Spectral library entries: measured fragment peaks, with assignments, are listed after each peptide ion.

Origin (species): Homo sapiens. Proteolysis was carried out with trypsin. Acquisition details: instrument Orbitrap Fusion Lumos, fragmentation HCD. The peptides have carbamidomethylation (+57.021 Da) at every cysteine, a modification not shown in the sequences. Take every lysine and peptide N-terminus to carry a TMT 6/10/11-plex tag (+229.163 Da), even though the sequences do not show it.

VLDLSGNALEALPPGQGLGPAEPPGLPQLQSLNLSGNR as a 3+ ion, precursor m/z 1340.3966
114.763 / 0.03
140.294 / 0.03
178.327 / 1.00
198.618 / 0.05
216.094 / 0.04
226.119 / 0.07 = internal PQ
228.948 / 0.05
230.170 / 0.06 = whole tag
329.241 / 0.07 = b(1)
337.224 / 0.08
339.202 / 0.05 = internal LPQ
352.200 / 0.06
365.218 / 0.11 = internal LPPG
380.193 / 0.09 = internal PPGQ
433.213 / 0.11 = y(4)
437.213 / 0.06 = internal PPGQG
442.322 / 0.08 = b(2)
500.286 / 0.17
522.304 / 0.12
550.297 / 0.08 = internal PPGQGL
556.828 / 0.05
557.351 / 0.26 = b(3)
607.326 / 0.07
660.340 / 0.09 = y(6)
663.866 / 0.07 = y(12)^2+
670.436 / 0.11 = b(4)
757.474 / 0.09 = b(5)
775.418 / 0.07
814.488 / 0.06 = b(6)
845.964 / 0.43 = y(16)^2+
846.466 / 0.52 = y(16)^2+ iso1
860.457 / 0.12 = y(8)
876.460 / 0.06
904.450 / 0.37
928.526 / 0.12 = b(7)
988.520 / 0.08 = y(9)
999.567 / 0.24 = b(8)
1101.604 / 0.09 = y(10)
1112.648 / 0.17 = b(9)
1241.695 / 0.30 = b(10)
1288.691 / 0.06 = y(26)-18^2+
1289.677 / 0.06
1297.675 / 0.07 = y(26)^2+
1298.182 / 0.29
1312.728 / 0.39 = b(11)
1326.707 / 0.31 = y(12)
1327.711 / 0.33 = y(12) iso1
1425.805 / 0.30 = b(12)
1690.919 / 0.11 = y(16)
1691.945 / 0.12
Reliability: 99%

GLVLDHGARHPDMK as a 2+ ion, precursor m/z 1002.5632
111.394 / 0.05
111.449 / 0.14
111.456 / 0.07
112.174 / 0.06
114.710 / 0.05
160.143 / 0.06
178.328 / 0.44
230.170 / 0.43 = whole tag
287.191 / 0.11 = b(1)
372.280 / 0.13 = a(2)
376.276 / 0.16 = y(1)
400.276 / 0.29 = b(2)
422.225 / 0.10 = internal HGAR
471.351 / 0.11 = a(3)
499.344 / 0.37 = b(3)
507.316 / 0.84 = y(2)
612.422 / 0.18 = b(4)
630.833 / 0.10 = y(9)-17^2+
639.341 / 0.94 = y(9)^2+
639.842 / 1.00 = y(9)^2+ iso1
719.394 / 0.43 = y(4)
727.456 / 0.99 = b(5)
749.411 / 0.19 = b(12)^2+
749.910 / 0.35
771.361 / 0.23
783.599 / 0.08
824.432 / 0.15
856.454 / 0.17 = y(5)
982.047 / 0.12
993.549 / 0.14 = p-18^2+
994.061 / 0.63 = p-17^2+
994.552 / 0.84 = y(6)-18
1121.545 / 0.11
1123.570 / 0.12
1140.607 / 0.10 = y(8)
1148.681 / 0.14 = b(9)
1260.648 / 0.10 = y(9)-17
1277.673 / 0.57 = y(9)
1278.672 / 0.62 = y(9) iso1
1285.734 / 0.11 = b(10)
1497.802 / 0.18 = b(12)
1498.810 / 0.26 = b(12) iso1
Reliability: 99%

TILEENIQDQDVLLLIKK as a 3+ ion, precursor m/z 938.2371
110.071 / 0.12
111.275 / 0.04
114.804 / 0.03
115.086 / 0.05
120.080 / 0.21
136.075 / 0.15
160.806 / 0.05
169.097 / 0.09
169.134 / 0.07
175.118 / 0.11
175.157 / 0.06
178.325 / 0.73
183.150 / 0.06
186.153 / 0.06
187.143 / 0.06
197.129 / 0.07
199.179 / 0.06
209.073 / 0.06
212.103 / 0.07
226.085 / 0.06
226.118 / 0.17
230.170 / 0.70 = whole tag
244.090 / 0.07
254.257 / 0.06
297.154 / 0.07
309.157 / 0.14
311.207 / 0.08
316.822 / 0.08
331.215 / 0.08 = b(1)
359.126 / 0.07
376.276 / 0.44 = y(1)
379.705 / 0.07
410.242 / 0.08
433.298 / 0.32
435.218 / 0.20
444.305 / 0.09 = b(2)
473.257 / 0.10
473.328 / 0.64
480.353 / 0.11 = y(4)^2+
485.746 / 0.17
504.334 / 0.38
511.252 / 0.10
520.255 / 0.27
529.261 / 0.20
537.986 / 0.07
557.386 / 0.11 = b(3)
576.798 / 0.19
585.804 / 0.08
586.416 / 0.12
593.442 / 0.12 = y(6)^2+
603.403 / 0.23
604.311 / 0.08
636.324 / 0.14
641.315 / 0.08
642.974 / 0.19 = y(7)^2+
649.831 / 0.07
650.324 / 1.00
657.449 / 0.10
686.428 / 0.18 = b(4)
692.863 / 0.09
706.866 / 0.62
732.440 / 0.11
733.535 / 0.18 = y(2)
741.373 / 0.11
764.515 / 0.10 = y(9)^2+
764.880 / 0.09
780.399 / 0.41
815.467 / 0.20 = b(5)
845.926 / 0.18
846.483 / 0.25
846.639 / 0.11
882.561 / 0.14
901.488 / 0.10
929.512 / 0.27 = b(6)
930.496 / 0.09
941.030 / 0.14
959.702 / 0.23 = y(4)
997.571 / 0.08
1042.594 / 0.28 = b(7)
1063.559 / 0.08
1072.788 / 0.22 = y(5)
1099.536 / 0.08
1122.649 / 0.15
1170.642 / 0.10 = b(8)
1185.873 / 0.19 = y(6)
1213.588 / 0.12
1214.089 / 0.30
1285.686 / 0.10 = b(9)
1328.783 / 0.14
1528.802 / 0.10
Reliability: 99%